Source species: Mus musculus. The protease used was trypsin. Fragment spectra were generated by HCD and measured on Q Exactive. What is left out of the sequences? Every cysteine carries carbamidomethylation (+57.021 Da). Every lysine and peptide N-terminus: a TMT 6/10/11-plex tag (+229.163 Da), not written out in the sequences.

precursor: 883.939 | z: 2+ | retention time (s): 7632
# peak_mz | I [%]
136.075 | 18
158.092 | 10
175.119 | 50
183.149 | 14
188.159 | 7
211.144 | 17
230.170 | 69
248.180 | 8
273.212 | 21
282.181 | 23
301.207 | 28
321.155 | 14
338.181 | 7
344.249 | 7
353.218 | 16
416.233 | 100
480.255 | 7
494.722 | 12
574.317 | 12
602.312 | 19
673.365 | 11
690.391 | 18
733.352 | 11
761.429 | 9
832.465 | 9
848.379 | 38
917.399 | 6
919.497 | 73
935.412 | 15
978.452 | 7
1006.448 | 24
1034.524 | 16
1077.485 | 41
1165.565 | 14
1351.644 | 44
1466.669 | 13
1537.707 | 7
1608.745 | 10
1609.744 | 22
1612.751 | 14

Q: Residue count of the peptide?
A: It contains 14 residues.

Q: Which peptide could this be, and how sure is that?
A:
* ADWMDSAAPLAAYR: 99%

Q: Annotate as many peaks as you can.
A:
136.075 → imm(Y)
158.092 → y1-NH3
175.119 → y1
183.149 → int(PL-CO)
211.144 → int(PL)
230.170 → cleaved tag
273.212 → a1
282.181 → int(APL)
301.207 → b1
321.155 → y2-NH3
338.181 → y2
353.218 → int(AAPL)
416.233 → b2
480.255 → y4
574.317 → a3
602.312 → b3
673.365 → y6-NH3
690.391 → y6
733.352 → b4
761.429 → y7
832.465 → y8
848.379 → b5
917.399 → b6-H2O
919.497 → y9
935.412 → b6
978.452 → a7
1006.448 → b7
1034.524 → y10
1077.485 → b8
1165.565 → y11
1351.644 → y12
1466.669 → y13

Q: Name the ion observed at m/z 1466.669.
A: You are looking at y13 at m/z 1466.669, which corresponds to the last 13 residues (DWMDSAAPLAAYR), charge 1+.